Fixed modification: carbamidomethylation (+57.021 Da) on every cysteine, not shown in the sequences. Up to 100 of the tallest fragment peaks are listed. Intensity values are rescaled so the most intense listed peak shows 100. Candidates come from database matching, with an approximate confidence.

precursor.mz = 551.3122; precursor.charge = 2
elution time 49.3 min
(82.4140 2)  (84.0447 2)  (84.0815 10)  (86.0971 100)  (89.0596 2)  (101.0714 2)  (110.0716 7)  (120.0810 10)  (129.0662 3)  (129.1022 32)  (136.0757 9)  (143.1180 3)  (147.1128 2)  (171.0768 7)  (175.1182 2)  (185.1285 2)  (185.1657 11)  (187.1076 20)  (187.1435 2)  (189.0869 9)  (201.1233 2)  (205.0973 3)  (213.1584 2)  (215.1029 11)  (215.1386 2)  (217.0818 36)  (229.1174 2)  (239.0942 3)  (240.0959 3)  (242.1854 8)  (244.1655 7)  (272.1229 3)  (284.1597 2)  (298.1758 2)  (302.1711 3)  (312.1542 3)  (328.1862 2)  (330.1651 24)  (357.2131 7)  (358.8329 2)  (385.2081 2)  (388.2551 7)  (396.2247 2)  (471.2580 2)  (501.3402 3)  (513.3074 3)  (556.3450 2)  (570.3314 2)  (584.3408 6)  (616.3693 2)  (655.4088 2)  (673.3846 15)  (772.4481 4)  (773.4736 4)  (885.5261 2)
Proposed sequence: TDLVGDLKGLA [very high, 99%]
Modifications: none
Formula: C48H84N12O17
Calculated monoisotopic mass: 1100.6077 Da
Cleavages seen: 6 of 10
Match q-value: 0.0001
Protein: Methionine adenosyltransferase (metK, A0A0H3C5U2)
Taxon: Caulobacter vibrioides
Observed mass: 1100.610 Da
Order not fixed by the main ion series: T1-D2, K8-A11
Fragment matches: 388.2551 (y4), 501.3402 (y5), 616.3693 (y6), 673.3846 (y7), 772.4481 (y8), 885.5261 (y9), 217.0818 (b2), 330.1651 (b3), 185.1285 (y2-H2O), 328.1862 (y7-H2O++), 312.1542 (b3-H2O), 189.0869 (a2), 302.1711 (a3), 185.1657 (int(LV-CO)), 201.1233 (int(DL-CO)), 213.1584 (int(LV)), 229.1174 (int(DL)), 242.1854 (int(LK)), 272.1229 (int(VGD)), 357.2131 (int(DLK)), 385.2081 (int(DLVG)), 84.0815 (Imm-K-NH3), 86.0971 (Imm-L/I)

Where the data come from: Sample: Caulobacter vibrioides. The sample: strain: NA1000 derivative; material: cells; extract: anti-FLAG co-immunoprecipitation after formaldehyde crosslinking. Protein digestion was performed with trypsin. The instrument in this experiment was Q Exactive Plus; ions were fragmented by HCD.